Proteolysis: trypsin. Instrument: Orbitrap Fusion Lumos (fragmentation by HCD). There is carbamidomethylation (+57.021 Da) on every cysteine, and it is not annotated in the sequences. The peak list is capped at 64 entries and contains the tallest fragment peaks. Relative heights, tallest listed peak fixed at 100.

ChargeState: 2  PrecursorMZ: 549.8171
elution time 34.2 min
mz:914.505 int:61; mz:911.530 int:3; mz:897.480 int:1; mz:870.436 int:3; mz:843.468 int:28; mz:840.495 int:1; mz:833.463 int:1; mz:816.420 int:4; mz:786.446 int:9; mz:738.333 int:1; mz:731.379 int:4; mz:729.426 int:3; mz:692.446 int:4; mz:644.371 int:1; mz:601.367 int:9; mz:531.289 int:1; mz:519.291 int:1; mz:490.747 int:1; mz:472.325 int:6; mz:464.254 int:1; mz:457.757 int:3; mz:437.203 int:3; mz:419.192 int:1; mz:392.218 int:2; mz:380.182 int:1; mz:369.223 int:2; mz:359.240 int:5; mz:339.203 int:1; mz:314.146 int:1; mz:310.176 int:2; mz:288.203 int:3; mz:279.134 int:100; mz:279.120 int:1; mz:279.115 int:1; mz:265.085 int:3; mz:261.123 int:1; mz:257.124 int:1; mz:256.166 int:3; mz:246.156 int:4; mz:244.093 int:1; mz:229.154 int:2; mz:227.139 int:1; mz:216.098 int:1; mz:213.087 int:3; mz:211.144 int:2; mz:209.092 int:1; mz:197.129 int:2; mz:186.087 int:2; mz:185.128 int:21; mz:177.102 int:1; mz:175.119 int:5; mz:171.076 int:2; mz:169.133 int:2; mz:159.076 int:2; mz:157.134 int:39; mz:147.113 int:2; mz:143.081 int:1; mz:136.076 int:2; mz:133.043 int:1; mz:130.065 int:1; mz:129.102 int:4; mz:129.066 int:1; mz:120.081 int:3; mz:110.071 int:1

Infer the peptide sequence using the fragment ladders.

The precursor sits at m/z 549.8171 with charge 2+, so the neutral mass is 1097.620 Da.

Beginning at water plus a proton (19.018), read the y ions from the C-terminus:
y1 175.119: +156.101 = R
y2 246.156: +71.037 = A
y3 359.240: +113.084 = L/I
y4 472.325: +113.085 = L/I
y5 601.367: +129.042 = E
y6 729.426: +128.059 = Q
y7 786.446: +57.020 = G
y8 843.468: +57.022 = G
y9 914.505: +71.037 = A
Whole peptide (MH+) minus the last y ion: 184.12 = a mass that would fit A + L/I

b series, reading in from the N-terminus, initial value a proton (1.007):
b2 185.128: +184.121 = a mass that would fit A + L/I
b3 256.166: +71.038 = A

These steps get as far as (184.121 Da)AGGQELLAR, leaving the gaps open. Each L may be isoleucine.

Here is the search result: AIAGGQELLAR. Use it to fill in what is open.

184.121: AI, 184.121 by calculation
Whole peptide: calculated 1097.619 Da, measured 1097.620.

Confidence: almost certain, 99%
Ions assigned:
175.119  y1
246.156  y2
359.240  y3
472.325  y4
601.367  y5
729.426  y6
786.446  y7
843.468  y8
914.505  y9
457.757  y9++
185.128  b2
256.166  b3
897.480  y9-NH3
157.134  a2
129.066  internal AG
186.087  internal GQ
314.146  internal AGGQ